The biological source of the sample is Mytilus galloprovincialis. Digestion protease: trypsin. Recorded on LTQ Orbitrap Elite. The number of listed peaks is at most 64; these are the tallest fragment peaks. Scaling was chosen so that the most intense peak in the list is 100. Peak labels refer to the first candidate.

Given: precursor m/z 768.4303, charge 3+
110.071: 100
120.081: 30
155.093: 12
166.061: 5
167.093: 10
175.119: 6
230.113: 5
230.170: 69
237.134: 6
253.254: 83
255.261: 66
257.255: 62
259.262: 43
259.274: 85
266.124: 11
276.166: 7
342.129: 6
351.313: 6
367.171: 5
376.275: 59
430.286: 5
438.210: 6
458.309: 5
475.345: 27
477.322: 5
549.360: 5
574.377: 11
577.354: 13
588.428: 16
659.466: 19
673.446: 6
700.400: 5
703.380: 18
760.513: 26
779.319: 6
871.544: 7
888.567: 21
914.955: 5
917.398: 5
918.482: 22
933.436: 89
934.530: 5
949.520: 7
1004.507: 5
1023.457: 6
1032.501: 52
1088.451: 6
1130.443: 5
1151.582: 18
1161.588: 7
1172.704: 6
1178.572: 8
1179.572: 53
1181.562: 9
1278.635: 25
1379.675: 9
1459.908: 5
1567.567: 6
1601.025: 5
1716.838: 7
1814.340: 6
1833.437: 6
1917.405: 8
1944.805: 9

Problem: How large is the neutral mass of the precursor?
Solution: Applying (m/z − 1.00728) × 3 yields 2302.269 Da.

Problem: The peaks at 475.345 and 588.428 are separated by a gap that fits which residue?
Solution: A difference of 113.083 is observed; it matches leucine or isoleucine (L/I), residue mass 113.084.

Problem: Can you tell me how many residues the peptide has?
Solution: The peptide is 16 residues long.

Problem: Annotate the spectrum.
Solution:
110.071,immonium H
120.081,immonium F
230.113,int. QT
230.170,intact tag
237.134,int. VH
266.124,int. HQ
367.171,int. HQT
376.275,y1
438.210,int. HQTA
475.345,y2
588.428,y3
659.466,y4
703.380,int. DTK[TMT6plex]E
760.513,y5
871.544,y6-NH3
888.567,y6
933.436,b6
1004.507,a7
1032.501,b7
1151.582,a8
1179.572,b8
1278.635,b9

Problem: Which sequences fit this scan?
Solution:
1. DDTK[TMT6plex]EDVFVHQTAIVK[TMT6plex] | almost certain

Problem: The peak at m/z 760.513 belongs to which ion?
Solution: m/z 760.513: y5, the last 5 residues (TAIVK), charge 1+.

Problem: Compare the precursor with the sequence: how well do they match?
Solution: m/z (calc) = 768.4264; error = +5.0 ppm.